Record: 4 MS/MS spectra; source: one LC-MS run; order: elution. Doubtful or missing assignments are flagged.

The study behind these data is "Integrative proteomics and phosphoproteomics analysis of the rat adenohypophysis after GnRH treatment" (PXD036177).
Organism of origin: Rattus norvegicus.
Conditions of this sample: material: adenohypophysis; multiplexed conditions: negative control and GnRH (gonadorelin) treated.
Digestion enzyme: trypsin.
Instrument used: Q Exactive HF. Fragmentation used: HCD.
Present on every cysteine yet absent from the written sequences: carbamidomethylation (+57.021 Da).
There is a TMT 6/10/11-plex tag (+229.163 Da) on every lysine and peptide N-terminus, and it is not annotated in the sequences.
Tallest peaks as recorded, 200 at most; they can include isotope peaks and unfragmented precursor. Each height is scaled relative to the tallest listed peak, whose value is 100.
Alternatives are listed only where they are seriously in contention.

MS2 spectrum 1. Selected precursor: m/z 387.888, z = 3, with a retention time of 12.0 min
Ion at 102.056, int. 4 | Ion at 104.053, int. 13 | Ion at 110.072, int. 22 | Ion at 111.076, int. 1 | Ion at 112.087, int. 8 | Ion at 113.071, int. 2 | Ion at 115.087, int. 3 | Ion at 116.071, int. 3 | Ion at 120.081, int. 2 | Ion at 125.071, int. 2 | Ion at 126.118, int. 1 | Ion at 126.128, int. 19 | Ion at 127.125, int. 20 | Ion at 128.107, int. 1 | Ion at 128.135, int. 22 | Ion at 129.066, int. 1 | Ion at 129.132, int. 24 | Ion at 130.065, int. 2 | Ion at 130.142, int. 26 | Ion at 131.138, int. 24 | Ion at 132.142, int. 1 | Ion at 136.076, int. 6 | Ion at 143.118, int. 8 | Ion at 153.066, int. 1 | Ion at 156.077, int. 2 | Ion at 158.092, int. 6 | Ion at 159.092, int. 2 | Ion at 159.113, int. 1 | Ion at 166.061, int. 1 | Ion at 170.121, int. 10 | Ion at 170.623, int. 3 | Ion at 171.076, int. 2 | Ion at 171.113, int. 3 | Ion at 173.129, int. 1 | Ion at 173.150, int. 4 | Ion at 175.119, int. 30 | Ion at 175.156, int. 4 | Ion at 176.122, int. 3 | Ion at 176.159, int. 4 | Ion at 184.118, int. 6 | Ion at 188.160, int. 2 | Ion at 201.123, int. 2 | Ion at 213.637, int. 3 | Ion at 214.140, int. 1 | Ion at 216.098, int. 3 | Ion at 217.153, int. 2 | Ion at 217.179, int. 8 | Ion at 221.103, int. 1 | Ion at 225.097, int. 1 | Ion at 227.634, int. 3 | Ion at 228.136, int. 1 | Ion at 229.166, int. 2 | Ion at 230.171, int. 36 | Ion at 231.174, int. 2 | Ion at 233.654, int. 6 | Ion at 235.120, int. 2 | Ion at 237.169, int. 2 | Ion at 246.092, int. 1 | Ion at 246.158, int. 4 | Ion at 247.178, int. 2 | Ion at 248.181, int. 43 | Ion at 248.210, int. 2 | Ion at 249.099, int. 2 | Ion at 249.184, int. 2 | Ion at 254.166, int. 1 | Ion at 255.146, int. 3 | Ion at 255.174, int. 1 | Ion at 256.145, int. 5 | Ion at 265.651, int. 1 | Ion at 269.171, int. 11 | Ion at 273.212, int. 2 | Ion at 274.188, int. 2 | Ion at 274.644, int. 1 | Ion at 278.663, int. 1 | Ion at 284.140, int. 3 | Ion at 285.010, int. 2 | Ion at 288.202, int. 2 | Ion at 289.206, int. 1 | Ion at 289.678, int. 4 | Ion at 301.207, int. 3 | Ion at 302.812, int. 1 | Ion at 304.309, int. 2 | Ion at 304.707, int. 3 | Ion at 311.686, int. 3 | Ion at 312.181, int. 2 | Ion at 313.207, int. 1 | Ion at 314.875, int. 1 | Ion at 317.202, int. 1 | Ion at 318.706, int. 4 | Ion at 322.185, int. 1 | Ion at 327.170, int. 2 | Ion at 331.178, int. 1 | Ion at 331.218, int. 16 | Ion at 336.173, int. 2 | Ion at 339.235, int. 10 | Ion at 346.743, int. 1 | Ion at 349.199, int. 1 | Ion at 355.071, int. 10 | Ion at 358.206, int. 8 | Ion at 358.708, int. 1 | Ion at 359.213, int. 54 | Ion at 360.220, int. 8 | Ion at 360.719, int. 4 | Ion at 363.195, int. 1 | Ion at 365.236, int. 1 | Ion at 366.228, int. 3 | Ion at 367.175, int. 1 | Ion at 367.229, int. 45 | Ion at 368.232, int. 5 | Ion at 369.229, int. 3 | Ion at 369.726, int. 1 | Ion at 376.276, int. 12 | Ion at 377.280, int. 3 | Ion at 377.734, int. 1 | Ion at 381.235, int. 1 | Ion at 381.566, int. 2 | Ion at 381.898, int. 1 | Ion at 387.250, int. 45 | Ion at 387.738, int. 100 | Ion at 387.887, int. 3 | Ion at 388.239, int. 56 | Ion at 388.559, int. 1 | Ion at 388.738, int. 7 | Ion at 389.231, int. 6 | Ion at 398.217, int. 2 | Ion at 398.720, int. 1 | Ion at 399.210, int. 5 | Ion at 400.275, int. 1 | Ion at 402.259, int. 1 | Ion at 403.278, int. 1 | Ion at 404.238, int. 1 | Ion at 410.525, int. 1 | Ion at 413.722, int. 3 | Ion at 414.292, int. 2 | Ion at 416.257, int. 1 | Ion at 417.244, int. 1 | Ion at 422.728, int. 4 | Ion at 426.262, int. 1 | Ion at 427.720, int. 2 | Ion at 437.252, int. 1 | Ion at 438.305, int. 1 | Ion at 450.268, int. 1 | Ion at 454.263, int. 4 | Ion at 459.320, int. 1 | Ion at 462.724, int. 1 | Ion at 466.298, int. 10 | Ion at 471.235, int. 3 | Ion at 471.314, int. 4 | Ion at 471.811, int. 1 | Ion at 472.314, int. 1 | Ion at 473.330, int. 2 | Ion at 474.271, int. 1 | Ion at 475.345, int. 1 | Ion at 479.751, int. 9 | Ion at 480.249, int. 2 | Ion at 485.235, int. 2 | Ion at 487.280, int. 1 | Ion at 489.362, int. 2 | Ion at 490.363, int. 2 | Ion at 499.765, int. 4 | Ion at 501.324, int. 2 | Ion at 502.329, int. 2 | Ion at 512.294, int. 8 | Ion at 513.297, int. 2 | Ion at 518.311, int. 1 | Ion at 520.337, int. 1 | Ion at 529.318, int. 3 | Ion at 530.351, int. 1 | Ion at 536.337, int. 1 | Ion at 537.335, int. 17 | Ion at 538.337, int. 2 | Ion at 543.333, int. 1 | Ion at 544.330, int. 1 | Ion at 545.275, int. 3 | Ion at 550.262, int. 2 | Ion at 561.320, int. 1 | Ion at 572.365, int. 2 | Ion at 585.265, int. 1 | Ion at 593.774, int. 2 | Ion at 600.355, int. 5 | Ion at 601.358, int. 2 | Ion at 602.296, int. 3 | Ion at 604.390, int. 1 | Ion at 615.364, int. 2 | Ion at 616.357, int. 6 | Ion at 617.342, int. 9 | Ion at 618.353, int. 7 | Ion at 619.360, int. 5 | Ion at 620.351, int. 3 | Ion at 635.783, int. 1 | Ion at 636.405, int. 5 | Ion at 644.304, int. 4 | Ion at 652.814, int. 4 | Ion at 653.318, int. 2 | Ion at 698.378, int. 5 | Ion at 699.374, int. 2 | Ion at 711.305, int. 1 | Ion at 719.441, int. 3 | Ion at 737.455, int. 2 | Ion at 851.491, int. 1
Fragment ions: 110.072 imm(H), 111.076 imm(H) 13C, 112.087 imm(R-NH3), 126.118 reporter, 126.128 reporter, 127.125 reporter, 128.135 reporter, 129.132 reporter, 130.142 reporter, 131.138 reporter, 132.142 reporter 13C, 158.092 y1-NH3, 159.092 imm(W), 175.119 y1, 176.122 y1 13C, 184.118 b1²⁺, 230.171 intact tag, 231.174 intact tag 13C, 312.181 y2, 339.235 a1, 367.229 b1, 368.232 b1 13C, 387.887 precursor³⁺, 398.217 y6²⁺, 398.720 y6²⁺ 13C, 399.210 y3, 512.294 y4, 513.297 y4 13C, 698.378 y5
Top hit: HPWISHR
Confidence: 85%
Competing matches: none found

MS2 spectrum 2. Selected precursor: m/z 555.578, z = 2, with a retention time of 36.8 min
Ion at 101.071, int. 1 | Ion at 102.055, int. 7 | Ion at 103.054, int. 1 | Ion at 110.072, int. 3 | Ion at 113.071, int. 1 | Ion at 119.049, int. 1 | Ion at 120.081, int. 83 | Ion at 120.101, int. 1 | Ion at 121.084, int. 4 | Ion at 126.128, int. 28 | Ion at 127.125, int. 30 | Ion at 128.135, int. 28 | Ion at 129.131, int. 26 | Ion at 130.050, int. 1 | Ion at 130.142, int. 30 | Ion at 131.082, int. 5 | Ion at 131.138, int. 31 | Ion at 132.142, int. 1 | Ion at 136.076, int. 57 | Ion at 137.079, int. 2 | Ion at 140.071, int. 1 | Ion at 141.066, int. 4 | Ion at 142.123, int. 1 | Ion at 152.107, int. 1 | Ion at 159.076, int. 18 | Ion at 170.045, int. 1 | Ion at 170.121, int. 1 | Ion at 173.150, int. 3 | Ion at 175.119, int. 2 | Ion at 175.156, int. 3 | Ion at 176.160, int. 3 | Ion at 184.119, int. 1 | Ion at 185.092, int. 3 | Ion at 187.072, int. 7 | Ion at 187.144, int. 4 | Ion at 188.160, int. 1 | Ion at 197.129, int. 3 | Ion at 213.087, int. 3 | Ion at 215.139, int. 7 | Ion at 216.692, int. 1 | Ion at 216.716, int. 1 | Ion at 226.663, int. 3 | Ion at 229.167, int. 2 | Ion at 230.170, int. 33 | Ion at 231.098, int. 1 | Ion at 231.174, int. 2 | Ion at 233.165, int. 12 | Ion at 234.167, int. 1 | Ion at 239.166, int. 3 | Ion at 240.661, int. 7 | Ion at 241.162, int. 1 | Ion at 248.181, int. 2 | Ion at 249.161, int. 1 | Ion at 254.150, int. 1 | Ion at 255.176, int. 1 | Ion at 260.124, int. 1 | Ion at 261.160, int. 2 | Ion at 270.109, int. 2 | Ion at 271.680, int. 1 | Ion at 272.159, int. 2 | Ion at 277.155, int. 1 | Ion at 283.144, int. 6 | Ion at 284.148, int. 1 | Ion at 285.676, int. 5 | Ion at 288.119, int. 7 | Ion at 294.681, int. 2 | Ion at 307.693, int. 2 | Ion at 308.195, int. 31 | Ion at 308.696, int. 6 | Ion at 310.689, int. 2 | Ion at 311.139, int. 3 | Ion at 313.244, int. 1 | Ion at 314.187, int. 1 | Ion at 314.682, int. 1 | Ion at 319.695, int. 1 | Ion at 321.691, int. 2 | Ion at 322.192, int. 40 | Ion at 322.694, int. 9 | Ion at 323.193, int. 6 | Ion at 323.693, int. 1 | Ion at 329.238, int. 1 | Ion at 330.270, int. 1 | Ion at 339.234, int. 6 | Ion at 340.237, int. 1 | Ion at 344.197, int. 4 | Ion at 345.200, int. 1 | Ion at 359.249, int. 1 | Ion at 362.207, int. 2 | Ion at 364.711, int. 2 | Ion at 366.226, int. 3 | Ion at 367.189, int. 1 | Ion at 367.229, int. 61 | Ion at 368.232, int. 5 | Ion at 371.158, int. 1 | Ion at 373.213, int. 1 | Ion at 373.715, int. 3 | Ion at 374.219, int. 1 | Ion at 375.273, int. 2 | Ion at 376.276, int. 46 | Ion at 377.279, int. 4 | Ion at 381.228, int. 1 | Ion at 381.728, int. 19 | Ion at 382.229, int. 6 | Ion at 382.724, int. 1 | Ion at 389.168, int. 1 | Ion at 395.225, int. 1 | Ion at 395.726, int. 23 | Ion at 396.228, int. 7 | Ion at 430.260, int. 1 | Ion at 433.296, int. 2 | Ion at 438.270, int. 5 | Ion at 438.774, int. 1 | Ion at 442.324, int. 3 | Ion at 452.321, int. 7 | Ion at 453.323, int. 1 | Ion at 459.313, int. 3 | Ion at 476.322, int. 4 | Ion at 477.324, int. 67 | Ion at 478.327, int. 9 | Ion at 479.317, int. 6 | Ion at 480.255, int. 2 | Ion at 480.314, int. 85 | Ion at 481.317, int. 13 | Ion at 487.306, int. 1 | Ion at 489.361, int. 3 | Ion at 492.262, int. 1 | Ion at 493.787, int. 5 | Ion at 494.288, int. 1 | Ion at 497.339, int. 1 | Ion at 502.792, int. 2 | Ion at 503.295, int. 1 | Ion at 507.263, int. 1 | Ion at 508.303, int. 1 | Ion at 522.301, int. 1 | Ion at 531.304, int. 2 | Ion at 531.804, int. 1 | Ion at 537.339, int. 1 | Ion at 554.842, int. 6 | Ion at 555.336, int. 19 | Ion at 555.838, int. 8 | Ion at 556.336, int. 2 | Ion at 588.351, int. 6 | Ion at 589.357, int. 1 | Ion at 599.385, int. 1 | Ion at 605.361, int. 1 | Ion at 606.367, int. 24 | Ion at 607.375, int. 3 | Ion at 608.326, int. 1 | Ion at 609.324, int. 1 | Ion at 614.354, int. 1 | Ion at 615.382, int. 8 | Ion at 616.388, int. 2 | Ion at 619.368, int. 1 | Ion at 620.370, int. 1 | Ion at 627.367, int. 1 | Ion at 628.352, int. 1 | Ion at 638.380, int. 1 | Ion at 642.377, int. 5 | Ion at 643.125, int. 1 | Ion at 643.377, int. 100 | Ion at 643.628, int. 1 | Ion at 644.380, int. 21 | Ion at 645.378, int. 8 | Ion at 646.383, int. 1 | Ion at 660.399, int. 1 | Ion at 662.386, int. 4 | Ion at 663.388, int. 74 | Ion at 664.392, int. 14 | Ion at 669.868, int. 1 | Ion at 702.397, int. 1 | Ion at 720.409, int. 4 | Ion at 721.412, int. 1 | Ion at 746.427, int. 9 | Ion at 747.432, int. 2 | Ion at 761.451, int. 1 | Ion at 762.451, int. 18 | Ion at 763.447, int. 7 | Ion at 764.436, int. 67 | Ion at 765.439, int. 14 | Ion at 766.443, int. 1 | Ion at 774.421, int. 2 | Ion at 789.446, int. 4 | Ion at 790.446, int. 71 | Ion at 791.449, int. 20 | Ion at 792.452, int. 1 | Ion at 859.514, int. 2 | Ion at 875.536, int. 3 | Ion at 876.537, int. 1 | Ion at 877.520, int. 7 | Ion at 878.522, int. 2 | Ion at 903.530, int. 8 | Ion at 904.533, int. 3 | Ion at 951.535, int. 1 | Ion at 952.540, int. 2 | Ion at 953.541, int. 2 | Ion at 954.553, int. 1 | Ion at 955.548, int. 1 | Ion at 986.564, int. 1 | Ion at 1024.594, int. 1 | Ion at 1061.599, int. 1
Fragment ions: none made
Top hit: unknown
Some peaks fit a peptide that may have been co-isolated: HIYFITGETK/3 at m/z 556.33, with 376.276 y1, 477.324 y2, 480.314 b2, 606.367 y3, 643.377 b3, 663.388 y4, 764.436 y5, 790.446 b4, 877.520 y6, 903.530 b5, 1024.594 y7, 1061.599 b7

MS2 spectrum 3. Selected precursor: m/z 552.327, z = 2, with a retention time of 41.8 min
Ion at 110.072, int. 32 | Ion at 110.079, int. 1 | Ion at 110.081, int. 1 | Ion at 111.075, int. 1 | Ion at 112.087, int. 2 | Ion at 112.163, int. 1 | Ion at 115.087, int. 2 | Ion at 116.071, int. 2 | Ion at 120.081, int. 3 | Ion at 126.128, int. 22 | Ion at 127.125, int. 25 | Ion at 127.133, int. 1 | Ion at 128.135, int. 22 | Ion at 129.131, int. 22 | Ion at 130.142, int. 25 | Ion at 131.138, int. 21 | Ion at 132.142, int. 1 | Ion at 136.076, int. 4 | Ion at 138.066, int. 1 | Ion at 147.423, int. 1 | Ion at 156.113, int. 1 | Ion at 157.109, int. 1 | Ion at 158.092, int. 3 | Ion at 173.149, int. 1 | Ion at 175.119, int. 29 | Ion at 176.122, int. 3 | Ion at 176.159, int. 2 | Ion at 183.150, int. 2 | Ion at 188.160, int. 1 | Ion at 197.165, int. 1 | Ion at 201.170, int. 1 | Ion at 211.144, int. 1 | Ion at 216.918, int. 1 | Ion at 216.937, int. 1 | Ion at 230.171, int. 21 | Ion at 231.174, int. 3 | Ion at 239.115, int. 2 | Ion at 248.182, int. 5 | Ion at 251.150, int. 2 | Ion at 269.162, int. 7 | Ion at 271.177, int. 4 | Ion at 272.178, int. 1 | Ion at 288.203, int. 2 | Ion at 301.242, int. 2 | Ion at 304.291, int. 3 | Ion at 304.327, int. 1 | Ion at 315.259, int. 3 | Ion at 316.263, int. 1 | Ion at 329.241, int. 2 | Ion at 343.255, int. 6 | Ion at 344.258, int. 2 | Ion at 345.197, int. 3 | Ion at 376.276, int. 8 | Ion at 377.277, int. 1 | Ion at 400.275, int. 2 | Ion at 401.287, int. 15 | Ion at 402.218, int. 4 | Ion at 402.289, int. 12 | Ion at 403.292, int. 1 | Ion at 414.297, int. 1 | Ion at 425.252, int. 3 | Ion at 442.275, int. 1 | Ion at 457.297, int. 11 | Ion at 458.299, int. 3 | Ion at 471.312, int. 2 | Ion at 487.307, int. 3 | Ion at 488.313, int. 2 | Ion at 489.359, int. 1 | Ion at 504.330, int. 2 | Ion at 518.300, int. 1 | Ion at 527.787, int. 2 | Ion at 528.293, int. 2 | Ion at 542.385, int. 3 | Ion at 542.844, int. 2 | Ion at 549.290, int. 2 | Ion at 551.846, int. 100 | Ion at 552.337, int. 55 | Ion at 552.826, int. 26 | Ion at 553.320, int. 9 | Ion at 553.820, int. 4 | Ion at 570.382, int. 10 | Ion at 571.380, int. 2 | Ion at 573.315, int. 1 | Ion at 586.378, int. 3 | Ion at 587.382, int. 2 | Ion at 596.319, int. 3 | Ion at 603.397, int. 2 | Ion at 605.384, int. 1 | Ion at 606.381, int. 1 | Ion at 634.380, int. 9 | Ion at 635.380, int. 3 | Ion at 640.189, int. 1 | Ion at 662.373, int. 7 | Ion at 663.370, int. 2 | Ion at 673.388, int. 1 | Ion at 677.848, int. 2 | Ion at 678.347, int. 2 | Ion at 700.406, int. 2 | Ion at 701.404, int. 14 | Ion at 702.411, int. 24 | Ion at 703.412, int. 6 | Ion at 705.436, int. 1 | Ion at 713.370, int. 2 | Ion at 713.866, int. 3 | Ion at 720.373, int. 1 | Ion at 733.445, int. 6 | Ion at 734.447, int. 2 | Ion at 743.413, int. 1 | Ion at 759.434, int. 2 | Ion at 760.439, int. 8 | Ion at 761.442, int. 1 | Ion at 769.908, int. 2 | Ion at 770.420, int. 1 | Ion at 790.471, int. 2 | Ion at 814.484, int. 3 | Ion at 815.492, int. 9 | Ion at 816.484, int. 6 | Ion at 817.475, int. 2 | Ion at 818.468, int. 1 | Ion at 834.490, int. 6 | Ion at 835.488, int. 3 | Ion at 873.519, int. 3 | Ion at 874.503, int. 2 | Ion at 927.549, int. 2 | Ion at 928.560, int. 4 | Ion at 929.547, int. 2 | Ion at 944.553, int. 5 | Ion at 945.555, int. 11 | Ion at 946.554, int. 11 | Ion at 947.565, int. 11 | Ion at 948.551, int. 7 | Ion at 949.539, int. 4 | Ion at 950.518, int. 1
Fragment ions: 112.087 imm(R-NH3), 120.081 imm(F), 126.128 reporter, 127.125 reporter, 127.133 reporter, 128.135 reporter, 129.131 reporter, 130.142 reporter, 131.138 reporter, 132.142 reporter 13C, 157.109 y1-H2O, 158.092 y1-NH3, 175.119 y1, 176.122 y1 13C, 230.171 intact tag, 231.174 intact tag 13C, 271.177 y2-NH3, 272.178 y2-NH3 13C, 288.203 y2, 402.218 b2, 425.252 y4-NH3, 442.275 y4, 549.290 b3, 634.380 a4, 635.380 a4 13C, 662.373 b4, 663.370 b4 13C, 759.434 b5, 817.475 y7, 929.547 b7
Top hit: GDFIPGLR
Confidence: 75%
Competing matches: none found

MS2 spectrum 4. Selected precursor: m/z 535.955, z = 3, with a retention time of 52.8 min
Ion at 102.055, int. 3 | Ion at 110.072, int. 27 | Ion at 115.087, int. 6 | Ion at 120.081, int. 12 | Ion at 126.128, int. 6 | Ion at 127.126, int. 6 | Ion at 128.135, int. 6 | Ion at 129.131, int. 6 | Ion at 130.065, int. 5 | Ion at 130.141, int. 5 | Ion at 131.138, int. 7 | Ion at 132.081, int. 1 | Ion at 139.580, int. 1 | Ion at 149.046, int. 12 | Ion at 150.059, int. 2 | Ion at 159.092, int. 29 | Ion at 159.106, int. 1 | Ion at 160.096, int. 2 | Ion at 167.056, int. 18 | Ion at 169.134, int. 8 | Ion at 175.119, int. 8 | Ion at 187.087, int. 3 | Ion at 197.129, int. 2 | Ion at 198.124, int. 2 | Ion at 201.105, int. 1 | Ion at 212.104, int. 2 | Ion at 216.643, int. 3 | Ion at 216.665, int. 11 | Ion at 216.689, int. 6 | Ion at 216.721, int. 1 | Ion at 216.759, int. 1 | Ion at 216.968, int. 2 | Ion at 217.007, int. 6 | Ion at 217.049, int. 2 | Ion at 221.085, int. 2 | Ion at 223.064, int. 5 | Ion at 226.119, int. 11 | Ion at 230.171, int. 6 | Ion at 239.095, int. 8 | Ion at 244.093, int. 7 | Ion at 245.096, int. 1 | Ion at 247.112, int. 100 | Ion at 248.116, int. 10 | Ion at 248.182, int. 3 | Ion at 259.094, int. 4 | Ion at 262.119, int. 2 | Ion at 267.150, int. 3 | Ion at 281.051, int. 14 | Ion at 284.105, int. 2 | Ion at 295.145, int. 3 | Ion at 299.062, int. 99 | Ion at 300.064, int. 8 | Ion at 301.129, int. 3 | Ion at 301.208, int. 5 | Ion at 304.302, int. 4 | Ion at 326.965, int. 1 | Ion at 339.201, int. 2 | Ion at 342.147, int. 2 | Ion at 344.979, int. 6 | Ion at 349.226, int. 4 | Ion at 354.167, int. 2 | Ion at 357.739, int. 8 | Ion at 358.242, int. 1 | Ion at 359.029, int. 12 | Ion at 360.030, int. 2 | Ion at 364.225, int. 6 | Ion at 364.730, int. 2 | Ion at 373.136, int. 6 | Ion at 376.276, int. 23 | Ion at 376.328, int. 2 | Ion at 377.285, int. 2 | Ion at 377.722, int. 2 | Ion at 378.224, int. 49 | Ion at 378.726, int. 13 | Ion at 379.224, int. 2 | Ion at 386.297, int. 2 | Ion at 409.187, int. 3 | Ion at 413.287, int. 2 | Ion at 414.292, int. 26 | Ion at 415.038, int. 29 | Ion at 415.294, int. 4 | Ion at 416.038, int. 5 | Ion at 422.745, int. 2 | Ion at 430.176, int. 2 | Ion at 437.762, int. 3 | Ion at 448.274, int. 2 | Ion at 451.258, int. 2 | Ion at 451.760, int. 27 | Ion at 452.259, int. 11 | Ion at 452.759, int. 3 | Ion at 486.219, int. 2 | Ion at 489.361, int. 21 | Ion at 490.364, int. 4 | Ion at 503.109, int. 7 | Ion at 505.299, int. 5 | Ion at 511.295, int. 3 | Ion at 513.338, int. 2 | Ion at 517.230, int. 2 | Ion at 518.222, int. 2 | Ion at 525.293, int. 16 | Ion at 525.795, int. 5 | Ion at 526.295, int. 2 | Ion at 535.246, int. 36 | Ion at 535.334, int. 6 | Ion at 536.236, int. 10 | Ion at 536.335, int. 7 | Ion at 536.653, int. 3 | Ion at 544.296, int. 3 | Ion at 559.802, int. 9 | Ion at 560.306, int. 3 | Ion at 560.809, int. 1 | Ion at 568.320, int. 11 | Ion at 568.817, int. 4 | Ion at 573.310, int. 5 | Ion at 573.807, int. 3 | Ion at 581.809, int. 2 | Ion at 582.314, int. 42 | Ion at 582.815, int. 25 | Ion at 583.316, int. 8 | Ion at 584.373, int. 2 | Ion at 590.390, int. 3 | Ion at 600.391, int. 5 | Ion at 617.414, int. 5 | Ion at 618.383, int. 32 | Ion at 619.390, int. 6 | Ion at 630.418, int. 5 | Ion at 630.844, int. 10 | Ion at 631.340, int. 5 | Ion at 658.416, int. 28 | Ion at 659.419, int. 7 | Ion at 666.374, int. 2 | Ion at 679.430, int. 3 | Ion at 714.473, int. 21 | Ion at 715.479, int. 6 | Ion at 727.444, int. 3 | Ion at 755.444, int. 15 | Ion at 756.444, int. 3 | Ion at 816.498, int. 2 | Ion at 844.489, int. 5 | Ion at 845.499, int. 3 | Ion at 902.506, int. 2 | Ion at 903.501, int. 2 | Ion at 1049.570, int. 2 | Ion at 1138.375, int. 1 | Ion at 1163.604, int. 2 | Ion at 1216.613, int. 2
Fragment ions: none made
Top hit: unknown
Some peaks fit a peptide that may have been co-isolated: ALPFWNEEIVPQIK/4 at m/z 536.32, with 376.276 y1, 414.292 b2, 489.361 y2, 617.414 y3, 658.416 b4, 714.473 y4, 844.489 b5, 1216.613 b8